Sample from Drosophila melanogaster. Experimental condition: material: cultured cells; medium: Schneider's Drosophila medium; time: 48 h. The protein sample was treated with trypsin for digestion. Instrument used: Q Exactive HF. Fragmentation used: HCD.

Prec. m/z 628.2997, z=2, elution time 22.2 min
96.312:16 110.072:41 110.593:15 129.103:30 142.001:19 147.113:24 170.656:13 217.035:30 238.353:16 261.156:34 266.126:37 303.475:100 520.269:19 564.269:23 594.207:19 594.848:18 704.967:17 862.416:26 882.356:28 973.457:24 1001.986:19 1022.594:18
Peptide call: GAHQTEEEINK [0.99]
Molecular formula: C51H82N16O21 | Mass error: +0.6 ppm | Intensity explained: 46% | Cleavages seen: 6 of 10 | Protein match: MIP18 family protein galla-1 (galla-1, Q9V968) | Position in protein: 179-189 | Species: Drosophila melanogaster | Observed mass: 1254.585 Da
Ions assigned:
96.312 16 n/a
110.072 41 H immonium
110.593 15 n/a
129.103 30 y1-H2O
142.001 19 n/a
147.113 24 y1
170.656 13 n/a
217.035 30 n/a
238.353 16 n/a
261.156 34 y2
266.126 37 b3
303.475 100 n/a
520.269 19 n/a
564.269 23 y9++
594.207 19 n/a
594.848 18 n/a
704.967 17 n/a
862.416 26 y7
882.356 28 b8
973.457 24 y8-NH3
1001.986 19 n/a
1022.594 18 n/a